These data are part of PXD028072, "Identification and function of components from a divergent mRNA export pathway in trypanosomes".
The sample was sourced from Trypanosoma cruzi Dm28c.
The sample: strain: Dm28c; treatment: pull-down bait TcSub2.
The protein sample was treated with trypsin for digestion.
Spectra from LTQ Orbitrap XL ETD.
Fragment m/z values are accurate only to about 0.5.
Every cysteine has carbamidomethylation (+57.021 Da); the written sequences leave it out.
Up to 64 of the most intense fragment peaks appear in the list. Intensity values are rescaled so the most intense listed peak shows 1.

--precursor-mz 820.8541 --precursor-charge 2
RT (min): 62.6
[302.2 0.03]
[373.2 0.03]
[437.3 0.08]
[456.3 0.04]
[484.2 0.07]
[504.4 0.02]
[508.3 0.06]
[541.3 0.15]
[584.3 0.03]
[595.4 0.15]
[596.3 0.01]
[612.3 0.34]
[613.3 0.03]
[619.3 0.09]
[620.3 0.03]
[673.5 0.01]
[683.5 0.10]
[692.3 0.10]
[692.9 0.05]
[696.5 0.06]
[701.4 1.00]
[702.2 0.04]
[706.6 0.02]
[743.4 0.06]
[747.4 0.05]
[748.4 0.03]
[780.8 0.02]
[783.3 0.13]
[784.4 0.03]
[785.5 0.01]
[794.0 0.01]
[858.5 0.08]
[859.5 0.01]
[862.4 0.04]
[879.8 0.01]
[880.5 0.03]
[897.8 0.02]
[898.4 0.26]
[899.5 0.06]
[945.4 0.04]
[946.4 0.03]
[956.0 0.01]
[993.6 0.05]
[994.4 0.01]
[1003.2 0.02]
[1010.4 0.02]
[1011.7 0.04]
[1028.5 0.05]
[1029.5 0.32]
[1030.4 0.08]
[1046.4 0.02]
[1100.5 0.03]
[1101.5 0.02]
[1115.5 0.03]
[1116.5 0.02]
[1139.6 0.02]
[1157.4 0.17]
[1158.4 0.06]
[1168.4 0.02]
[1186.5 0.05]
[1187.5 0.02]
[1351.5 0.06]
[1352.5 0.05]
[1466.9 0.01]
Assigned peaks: y3 +FDR 437.3, y4 +A 508.3, y6 +TS 696.5, y7 +S 783.3, y8 +D 898.4, y9 +M 1029.5, y10 +A 1100.5, y11 +G 1157.4, y13^2 +PF 701.4, b4 484.2, b5 +G 541.3, b6 +A 612.3, b7 +M 743.4, b8 +D 858.5, b9 +S 945.4, b10 +T 1046.4, b13 +SAF 1351.5, y8-18 880.5, y13-18^2 692.3, b10-18 1028.5, b11-18 1115.5, b12-18 1186.5, a4 456.3, a6 584.3, y5 or b6-17 595.4, b6+i 613.3, y7+i 784.4, b8+i 859.5, y8+i 899.5, y9+i 1030.4, y10+i 1101.5, y11+i 1158.4, b13+i 1352.5
First choice: [-17.0265]-QQPFGAMDSTSAFDR
Certainty: 0.99
Molecular formula: C70H101N19O25S | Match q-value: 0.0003 | Precursor neutral mass: 1639.694 Da